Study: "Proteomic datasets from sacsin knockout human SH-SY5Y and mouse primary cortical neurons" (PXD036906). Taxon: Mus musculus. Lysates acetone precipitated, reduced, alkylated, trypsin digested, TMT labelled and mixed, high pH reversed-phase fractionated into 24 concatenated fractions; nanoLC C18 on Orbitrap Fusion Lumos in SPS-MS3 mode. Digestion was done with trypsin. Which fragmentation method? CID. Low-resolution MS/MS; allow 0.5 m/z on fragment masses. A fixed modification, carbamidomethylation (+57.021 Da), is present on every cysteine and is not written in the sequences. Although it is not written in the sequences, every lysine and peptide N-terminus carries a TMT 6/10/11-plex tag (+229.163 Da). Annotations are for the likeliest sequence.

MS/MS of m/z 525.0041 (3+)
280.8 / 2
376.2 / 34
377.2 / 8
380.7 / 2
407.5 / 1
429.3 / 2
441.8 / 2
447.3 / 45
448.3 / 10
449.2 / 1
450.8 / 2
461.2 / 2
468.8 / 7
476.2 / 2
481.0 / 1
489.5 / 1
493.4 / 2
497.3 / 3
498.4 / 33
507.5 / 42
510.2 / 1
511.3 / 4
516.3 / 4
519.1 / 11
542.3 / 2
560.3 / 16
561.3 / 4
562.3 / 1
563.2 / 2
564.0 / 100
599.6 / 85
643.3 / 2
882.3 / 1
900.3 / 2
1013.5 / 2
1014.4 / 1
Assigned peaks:
376.2,y1 +K
447.3,y2 +A
560.3,y3 +L
280.8,y3 2+
507.5,b7 2+
564.0,b8 2+ +L
599.6,b9 2+ +A
498.4,b7-H2O 2+
519.1,precursor-H2O 3+
377.2,y1 M+1
448.3,y2 M+1
561.3,y3 M+1
What it could be:
1) VLELESLLAK [99%]
Mods: only the fixed ones | Monoisotopic mass: 1571.9904 Da | Precursor mass error: +0.1 ppm | Intensity explained: 89% | Neutral mass: 1571.990 Da | Stretches of unproven order: V1-L7